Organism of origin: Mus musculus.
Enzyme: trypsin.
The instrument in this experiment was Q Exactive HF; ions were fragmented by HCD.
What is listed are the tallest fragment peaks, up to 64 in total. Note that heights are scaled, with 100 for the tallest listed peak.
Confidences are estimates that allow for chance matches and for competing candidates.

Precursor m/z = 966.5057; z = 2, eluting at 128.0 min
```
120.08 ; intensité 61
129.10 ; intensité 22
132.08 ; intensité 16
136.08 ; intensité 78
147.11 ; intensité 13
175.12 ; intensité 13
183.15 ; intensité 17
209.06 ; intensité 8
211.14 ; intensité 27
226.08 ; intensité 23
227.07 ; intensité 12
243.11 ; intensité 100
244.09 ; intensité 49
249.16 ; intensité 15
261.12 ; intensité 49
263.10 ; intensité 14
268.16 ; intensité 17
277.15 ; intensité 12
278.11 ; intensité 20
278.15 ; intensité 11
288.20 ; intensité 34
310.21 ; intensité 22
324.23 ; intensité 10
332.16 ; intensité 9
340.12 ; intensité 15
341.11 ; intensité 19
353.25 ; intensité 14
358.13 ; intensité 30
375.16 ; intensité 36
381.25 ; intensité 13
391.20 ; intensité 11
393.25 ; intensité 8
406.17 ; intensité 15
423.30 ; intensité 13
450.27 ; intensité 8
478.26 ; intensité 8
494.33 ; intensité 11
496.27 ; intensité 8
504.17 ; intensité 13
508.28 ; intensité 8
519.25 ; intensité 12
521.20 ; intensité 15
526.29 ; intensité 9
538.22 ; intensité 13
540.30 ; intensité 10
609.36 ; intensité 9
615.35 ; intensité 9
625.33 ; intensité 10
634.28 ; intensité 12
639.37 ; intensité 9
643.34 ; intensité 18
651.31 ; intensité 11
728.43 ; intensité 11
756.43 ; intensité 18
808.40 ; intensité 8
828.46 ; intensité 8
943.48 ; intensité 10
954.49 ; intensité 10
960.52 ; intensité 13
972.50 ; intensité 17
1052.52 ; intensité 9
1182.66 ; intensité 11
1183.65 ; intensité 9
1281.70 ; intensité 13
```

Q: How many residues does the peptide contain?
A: The peptide has 17 residues.

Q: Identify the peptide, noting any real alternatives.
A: FDLGPLLSEPLVLYNQN, probability 99%

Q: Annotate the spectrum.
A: {"imm F": 120.08, "imm Y": 136.08, "int. PL-CO": 183.15, "int. PL": 211.14, "y2-H2O": 243.11, "y2-NH3": 244.09, "int. LY-CO": 249.16, "y2": 261.12, "b2": 263.10, "int. LGP": 268.16, "int. LY": 277.15, "int. YN": 278.11, "int. PLV": 310.21, "int. PLL": 324.23, "y3-NH3": 358.13, "y3": 375.16, "int. LGPL": 381.25, "int. LYN": 391.20, "int. YNQ": 406.17, "int. PLVL": 423.30, "int. LYNQ": 519.25, "y4-NH3": 521.20, "y4": 538.22, "int. PLLSE": 540.30, "a6": 615.35, "b6-H2O": 625.33, "y5-NH3": 634.28, "b6": 643.34, "y5": 651.31, "a7": 728.43, "b7": 756.43, "y8-NH3": 943.48, "b9-H2O": 954.49, "y8": 960.52, "b9": 972.50, "b12": 1281.70}

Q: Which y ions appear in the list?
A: y2, y3, y4, y5 and y8.